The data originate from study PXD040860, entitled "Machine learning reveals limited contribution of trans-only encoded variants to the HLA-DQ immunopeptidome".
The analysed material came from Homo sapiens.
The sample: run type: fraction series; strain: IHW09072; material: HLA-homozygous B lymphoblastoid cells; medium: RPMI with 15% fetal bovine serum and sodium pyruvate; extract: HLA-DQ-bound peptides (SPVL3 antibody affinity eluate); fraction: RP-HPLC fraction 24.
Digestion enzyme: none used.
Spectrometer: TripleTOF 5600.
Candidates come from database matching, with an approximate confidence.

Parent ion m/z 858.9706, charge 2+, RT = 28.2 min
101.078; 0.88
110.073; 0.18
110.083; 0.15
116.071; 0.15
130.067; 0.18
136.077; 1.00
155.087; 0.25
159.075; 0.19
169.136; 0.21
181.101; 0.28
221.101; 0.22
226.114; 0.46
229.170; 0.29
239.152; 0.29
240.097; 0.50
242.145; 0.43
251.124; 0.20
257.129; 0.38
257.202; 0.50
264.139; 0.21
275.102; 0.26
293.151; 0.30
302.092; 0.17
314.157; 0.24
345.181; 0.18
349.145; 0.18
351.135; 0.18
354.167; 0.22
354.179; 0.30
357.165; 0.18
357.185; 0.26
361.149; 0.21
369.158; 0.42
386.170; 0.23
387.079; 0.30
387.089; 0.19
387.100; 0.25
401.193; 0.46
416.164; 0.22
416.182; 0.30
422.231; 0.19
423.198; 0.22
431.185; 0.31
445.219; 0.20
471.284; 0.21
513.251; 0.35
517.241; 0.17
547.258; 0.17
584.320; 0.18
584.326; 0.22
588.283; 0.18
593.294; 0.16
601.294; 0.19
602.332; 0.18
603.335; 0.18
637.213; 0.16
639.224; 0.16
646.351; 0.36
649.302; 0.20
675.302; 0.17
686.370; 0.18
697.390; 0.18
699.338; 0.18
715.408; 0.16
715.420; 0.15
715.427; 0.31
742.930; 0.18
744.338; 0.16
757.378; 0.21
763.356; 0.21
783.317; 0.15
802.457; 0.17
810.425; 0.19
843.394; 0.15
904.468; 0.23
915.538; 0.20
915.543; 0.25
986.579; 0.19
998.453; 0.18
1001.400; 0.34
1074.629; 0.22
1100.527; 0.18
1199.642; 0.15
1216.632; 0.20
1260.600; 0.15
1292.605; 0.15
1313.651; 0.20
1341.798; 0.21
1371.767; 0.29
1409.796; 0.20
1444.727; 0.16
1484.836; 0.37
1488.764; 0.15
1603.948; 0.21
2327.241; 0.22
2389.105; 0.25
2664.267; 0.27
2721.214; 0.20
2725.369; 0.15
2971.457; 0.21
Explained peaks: 1484.836 (b_14), 1371.767 (b_13), 471.284 (b_5), 915.538 (b_9), 986.579 (b_10), 742.930 (b_14++), 584.320 (b_6-H2O), 697.390 (b_7-H2O), 686.370 (b_13++), 602.332 (b_6), 802.457 (b_8), 715.420 (b_7)
Peptide: IATGKMLSLAEQQLVD
Match probability: 90%
Modified residues: none
Elemental formula: C74H129N19O25S
Intensity explained: 10%
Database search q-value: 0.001
Source protein: Pro-cathepsin H (CTSH, P09668)
Position in protein: 156-171
Protein's organism: Homo sapiens
Order taken from the database: I1-K5, E11-Q13, V15-D16